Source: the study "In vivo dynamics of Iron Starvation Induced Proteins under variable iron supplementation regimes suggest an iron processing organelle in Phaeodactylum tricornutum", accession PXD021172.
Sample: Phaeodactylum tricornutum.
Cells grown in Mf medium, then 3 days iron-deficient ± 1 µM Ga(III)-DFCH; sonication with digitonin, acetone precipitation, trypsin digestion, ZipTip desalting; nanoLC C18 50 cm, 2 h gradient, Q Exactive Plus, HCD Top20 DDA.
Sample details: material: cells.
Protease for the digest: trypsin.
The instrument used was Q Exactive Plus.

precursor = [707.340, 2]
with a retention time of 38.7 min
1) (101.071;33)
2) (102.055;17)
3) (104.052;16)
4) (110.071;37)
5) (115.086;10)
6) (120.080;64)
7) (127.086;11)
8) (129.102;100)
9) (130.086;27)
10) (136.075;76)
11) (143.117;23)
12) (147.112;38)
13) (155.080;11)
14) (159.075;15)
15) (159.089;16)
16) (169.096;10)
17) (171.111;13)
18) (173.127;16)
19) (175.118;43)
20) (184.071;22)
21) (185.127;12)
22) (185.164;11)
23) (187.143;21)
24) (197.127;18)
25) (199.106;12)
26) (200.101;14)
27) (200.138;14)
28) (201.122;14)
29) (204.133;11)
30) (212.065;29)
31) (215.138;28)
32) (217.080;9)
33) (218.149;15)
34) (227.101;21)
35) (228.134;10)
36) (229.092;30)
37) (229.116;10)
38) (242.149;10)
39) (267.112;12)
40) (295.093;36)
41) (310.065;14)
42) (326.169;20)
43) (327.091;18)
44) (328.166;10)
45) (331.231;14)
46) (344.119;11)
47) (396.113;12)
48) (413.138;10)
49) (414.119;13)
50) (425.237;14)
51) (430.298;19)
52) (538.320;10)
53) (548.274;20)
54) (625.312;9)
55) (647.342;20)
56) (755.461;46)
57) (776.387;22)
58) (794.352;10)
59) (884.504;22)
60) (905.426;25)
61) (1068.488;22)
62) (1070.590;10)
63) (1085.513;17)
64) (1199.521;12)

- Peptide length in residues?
  Residues: 12.

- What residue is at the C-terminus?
  Arginine, symbol R.

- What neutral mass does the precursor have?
  1412.665 Da = 2 × (m/z − 1.00728).

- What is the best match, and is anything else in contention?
  LTMYEEVSSQAR
Est. probability: 0.99

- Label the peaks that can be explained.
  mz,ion
101.071,imm(Q)
102.055,imm(E)
104.052,imm(M)
136.075,imm(Y)
175.118,y1
187.143,a2
197.127,b2-H2O
215.138,b2
328.166,b3-H2O
548.274,y5
647.342,y6
776.387,y7
905.426,y8
1068.488,y9
1199.521,y10

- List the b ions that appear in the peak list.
  b2.